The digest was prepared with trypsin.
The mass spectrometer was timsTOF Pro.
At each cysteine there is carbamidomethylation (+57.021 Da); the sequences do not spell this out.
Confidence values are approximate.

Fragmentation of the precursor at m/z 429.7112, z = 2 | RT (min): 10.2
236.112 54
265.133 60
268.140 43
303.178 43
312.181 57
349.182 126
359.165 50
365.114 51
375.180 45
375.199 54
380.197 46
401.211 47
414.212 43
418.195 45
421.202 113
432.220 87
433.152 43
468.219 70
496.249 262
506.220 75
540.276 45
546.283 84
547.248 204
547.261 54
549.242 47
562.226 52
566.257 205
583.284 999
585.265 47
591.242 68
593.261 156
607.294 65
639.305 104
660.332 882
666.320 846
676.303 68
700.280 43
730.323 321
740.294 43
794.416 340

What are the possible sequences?
KM[Oxidation]SFSSR
Estimated confidence: secure
Competing matches: none found

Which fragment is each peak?
349.18: y3, 421.20: parent-NH3++, 496.25: y4, 566.26: y5-NH3, 583.28: y5, 666.32: y6-CH4SO, 730.32: y6